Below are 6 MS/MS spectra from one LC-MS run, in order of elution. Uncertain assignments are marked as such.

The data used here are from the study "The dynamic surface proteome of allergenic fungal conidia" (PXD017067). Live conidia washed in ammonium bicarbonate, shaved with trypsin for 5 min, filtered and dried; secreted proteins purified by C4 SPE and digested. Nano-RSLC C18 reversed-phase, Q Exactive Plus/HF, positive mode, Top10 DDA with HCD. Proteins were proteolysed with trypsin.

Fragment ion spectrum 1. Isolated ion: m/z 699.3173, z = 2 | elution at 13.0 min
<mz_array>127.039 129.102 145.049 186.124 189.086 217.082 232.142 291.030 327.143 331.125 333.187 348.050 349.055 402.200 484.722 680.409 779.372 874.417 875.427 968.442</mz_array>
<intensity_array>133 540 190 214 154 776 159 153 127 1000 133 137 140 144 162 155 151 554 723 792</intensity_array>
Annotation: 327.143 (y3 +HGN), 968.442 (y10), 484.722 (y10++), 217.082 (b2 +SE), 331.125 (b3 +N), 189.086 (a2)
Rank 1: SENVPAGSIESHGN
Match confidence: moderate
Alternatives: n/a

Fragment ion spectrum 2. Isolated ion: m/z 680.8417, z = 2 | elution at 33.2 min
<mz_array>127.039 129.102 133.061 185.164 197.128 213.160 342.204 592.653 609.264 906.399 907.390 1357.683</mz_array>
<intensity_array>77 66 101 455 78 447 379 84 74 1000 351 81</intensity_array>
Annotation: 609.264 (y5), 906.399 (y8 +PAE), 213.160 (b2 +LV), 342.204 (b3 +E), 185.164 (a2)
Rank 1: LVEIPAESSMER
Match confidence: strong
Alternatives: n/a
Modified residues: none
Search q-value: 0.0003
From protein: Uncharacterized protein (AFUA_4G13760, A4D9M2)

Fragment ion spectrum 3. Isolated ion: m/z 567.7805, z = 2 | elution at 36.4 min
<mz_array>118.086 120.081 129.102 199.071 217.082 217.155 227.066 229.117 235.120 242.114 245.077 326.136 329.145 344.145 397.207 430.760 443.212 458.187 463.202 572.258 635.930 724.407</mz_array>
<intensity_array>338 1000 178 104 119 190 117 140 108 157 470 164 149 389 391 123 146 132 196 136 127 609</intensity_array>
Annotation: 118.086 (y1 +V), 217.155 (y2 +V), 245.077 (b2 +ED), 344.145 (b3 +V), 443.212 (b4 +V), 572.258 (b5 +E), 227.066 (b2-H2O), 326.136 (b3-H2O), 217.082 (a2)
Rank 1: EDVVESSATVV
Match confidence: very strong
Alternatives: n/a
Modified residues: none
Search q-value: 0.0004
From protein: Secreted beta-glucosidase sun1 (sun1, Q4WGL5)

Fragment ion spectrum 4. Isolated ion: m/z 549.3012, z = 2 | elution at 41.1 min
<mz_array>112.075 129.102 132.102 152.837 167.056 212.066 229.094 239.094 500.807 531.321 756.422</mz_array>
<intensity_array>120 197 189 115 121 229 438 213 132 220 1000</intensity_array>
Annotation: 132.102 (y1 +L), 756.422 (y6), 229.094 (b2 +NN), 212.066 (b2-NH3)
Rank 1: NNLPRLEEL
Match confidence: moderate
Alternatives: n/a

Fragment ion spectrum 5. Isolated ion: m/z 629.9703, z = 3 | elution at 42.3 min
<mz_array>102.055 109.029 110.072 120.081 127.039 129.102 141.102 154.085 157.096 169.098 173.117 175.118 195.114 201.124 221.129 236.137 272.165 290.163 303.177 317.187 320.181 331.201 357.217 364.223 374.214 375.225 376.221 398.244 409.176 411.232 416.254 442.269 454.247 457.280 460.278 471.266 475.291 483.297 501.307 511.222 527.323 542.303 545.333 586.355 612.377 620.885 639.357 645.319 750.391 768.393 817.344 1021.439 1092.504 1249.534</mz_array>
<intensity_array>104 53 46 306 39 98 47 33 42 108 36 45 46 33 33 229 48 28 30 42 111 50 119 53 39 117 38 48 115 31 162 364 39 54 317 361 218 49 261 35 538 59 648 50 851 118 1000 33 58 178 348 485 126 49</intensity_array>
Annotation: 175.118 (y1 +R), 303.177 (y3 +GA), 374.214 (y4 +A), 471.266 (y5 +P), 236.137 (y5++), 542.303 (y6 +A), 639.357 (y7 +P), 320.181 (y7++), 768.393 (y8 +E), 817.344 (b7), 409.176 (b7++), 1021.439 (b9 +FG), 511.222 (b9++), 1249.534 (b11 +VE), 750.391 (y8-H2O), 129.102 (GV-CO internal), 141.102 (PA-CO internal), 157.096 (GV internal), 169.098 (PA internal), 102.055 (imm. E), 120.081 (imm. F)
Rank 1: PRFDDADFGVEPAPAGAR
Match confidence: very strong
Alternatives: n/a
Modified residues: none
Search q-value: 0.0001
From protein: Phosphatidyl synthase (AFUA_4G11720, Q4WQ64)

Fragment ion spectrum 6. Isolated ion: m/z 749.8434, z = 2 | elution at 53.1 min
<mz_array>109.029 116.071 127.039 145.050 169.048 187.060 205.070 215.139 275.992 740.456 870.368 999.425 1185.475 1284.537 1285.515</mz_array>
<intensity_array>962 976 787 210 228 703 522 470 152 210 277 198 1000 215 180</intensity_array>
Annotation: 116.071 (y1 +P), 215.139 (y2 +V), 870.368 (b8), 999.425 (b9 +E), 1185.475 (b11 +AD), 1284.537 (b12 +V)
Rank 1: FHAGNLDDEADVVP
Match confidence: strong
Alternatives: n/a
Modified residues: none
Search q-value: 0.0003
From protein: Uncharacterized protein (AFUA_3G14665, Q4WYY2)